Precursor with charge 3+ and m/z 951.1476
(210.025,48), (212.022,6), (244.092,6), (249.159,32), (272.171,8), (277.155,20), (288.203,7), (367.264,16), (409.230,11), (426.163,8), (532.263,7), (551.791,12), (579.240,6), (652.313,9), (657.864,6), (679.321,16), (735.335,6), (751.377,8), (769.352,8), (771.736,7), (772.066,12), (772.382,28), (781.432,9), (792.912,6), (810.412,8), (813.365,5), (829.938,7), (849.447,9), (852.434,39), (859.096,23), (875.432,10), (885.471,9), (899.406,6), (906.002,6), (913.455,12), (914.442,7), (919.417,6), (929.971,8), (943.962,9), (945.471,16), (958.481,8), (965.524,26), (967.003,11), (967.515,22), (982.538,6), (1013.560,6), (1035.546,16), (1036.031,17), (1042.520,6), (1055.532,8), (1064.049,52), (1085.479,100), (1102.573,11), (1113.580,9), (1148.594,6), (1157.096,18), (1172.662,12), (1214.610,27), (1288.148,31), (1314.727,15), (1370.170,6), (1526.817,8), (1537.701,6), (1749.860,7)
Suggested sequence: LYFDSVGHYSRPDVLHLTVNEHPR
Confidence: firm
Other contenders: none
Share of listed intensity explained: 57%
Cleavages seen: 18 of 23
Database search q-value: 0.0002
Order taken from the database: S10-R11, P12-D13, V14-L15, N20-E21, P23-R24
Annotated peaks:
(210.025,48) <?>, (212.022,6) <?>, (244.092,6) <internal NE>, (249.159,32) <a2>, (272.171,8) <y2>, (277.155,20) <b2>, (288.203,7) <?>, (367.264,16) <?>, (409.230,11) <y3>, (426.163,8) <internal YFD>, (532.263,7) <?>, (551.791,12) <y9^2>, (579.240,6) <?>, (652.313,9) <y5>, (657.864,6) <y11^2>, (679.321,16) <?>, (735.335,6) <?>, (751.377,8) <y6>, (769.352,8) <b13^2>, (771.736,7) <?>, (772.066,12) <?>, (772.382,28) <?>, (781.432,9) <?>, (792.912,6) <?>, (810.412,8) <?>, (813.365,5) <?>, (829.938,7) <?>, (849.447,9) <?>, (852.434,39) <y7>, (859.096,23) <y22^3>, (875.432,10) <b15^2>, (885.471,9) <y15^2>, (899.406,6) <?>, (906.002,6) <?>, (913.455,12) <y23^3>, (914.442,7) <?>, (919.417,6) <b8>, (929.971,8) <?>, (943.962,9) <b16^2>, (945.471,16) <prec-NH3^3>, (958.481,8) <y16-NH3^2>, (965.524,26) <y8>, (967.003,11) <y16^2>, (967.515,22) <?>, (982.538,6) <?>, (1013.560,6) <?>, (1035.546,16) <y17^2>, (1036.031,17) <?>, (1042.520,6) <b18-NH3^2>, (1055.532,8) <y18-NH3^2>, (1064.049,52) <y18^2>, (1085.479,100) <?>, (1102.573,11) <y9>, (1113.580,9) <y19^2>, (1148.594,6) <b20-H2O^2>, (1157.096,18) <y20^2>, (1172.662,12) <?>, (1214.610,27) <y21^2>, (1288.148,31) <y22^2>, (1314.727,15) <y11>, (1370.170,6) <?>, (1526.817,8) <y13>, (1537.701,6) <b13>, (1749.860,7) <b15>

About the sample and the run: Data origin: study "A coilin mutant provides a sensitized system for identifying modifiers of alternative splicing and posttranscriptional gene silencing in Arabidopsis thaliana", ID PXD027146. The sample is from Arabidopsis thaliana. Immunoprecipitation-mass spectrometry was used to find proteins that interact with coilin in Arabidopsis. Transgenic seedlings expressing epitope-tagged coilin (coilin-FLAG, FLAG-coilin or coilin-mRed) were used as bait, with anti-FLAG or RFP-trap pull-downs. Experimental condition: strain: Col-0; material: seedlings; time: 2 weeks old. enzyme=trypsin. MS instrument: Q Exactive | fragmentation: HCD.